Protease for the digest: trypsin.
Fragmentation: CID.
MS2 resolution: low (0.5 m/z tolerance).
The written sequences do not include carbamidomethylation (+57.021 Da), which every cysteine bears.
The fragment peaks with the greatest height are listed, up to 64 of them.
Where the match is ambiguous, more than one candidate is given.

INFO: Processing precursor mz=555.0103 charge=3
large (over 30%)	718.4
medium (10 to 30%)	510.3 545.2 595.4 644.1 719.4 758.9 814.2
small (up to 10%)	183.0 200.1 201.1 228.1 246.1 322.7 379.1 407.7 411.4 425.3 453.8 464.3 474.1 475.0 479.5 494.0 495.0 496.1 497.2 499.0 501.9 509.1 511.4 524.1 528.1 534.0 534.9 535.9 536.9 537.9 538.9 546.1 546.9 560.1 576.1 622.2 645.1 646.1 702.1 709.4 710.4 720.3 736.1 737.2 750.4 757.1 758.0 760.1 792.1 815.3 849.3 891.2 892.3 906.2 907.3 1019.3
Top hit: NLPLLGQIGLVADLVK (near certain)
PTMs: none | Calculated monoisotopic mass: 1662.0080 Da | Error: +0.6 ppm | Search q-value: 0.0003 | Observed mass: 1662.009 Da | Order not fixed by the main ion series: N1-L2, P3-Q7, D13-V15
Peak labels: 718.4 y14++; 758.9 b15++; 510.3 b10++; 595.4 b12++; 644.1 y6; 545.2 y5; 814.2 y8; 200.1 a2; 425.3 b8++; 228.1 b2 or y2-H2O; 709.4 b14++ or y14-H2O++; 815.3 y8 isotope; 474.1 y4; 736.1 b7; 645.1 y6 isotope; 453.8 b9++; 464.3 y9++; 407.7 y8++; 906.2 b9; 737.2 b7 isotope; 757.1 y7; 849.3 b8; 322.7 y6++; 1019.3 b10; 907.3 b9 isotope; 758.0 y7 isotope